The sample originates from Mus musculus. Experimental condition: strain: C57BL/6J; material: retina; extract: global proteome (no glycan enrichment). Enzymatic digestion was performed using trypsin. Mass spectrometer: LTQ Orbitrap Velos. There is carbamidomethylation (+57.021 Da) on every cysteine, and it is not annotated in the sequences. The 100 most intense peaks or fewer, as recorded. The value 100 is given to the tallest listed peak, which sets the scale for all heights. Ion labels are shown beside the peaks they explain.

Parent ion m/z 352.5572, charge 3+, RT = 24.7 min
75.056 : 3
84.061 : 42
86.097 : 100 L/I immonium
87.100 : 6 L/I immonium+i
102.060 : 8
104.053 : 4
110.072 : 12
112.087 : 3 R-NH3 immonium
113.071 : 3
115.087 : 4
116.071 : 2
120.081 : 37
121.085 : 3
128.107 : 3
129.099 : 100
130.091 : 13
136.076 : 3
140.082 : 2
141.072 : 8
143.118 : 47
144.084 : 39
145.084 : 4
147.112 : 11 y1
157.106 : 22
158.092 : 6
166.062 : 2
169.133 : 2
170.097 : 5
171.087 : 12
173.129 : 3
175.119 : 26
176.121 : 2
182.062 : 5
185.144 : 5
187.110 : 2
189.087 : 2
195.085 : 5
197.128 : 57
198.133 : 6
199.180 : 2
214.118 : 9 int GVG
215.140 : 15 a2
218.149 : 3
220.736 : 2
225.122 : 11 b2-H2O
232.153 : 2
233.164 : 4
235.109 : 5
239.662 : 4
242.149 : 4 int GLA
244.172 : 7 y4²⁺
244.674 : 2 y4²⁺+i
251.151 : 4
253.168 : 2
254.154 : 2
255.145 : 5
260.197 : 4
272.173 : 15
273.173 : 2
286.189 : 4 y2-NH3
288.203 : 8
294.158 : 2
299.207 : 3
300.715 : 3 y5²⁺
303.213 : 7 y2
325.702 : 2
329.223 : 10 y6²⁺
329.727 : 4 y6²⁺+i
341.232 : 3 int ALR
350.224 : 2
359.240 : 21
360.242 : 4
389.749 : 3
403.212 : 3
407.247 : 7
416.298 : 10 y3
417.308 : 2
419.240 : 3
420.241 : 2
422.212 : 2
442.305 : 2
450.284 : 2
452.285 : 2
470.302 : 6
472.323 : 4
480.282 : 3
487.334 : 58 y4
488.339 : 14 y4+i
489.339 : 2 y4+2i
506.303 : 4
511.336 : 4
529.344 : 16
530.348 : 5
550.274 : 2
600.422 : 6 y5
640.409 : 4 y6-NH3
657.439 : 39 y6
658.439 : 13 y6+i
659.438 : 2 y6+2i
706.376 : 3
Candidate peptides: {"ELGVGLALRK": 0.99}
PTMs: none; Elemental formula: C47H86N14O13; Intensity explained: 34%; From protein: Fatty acid-binding protein 5 (Fabp5, Q05816); Protein positions: 25-34; Observed mass: 1054.650 Da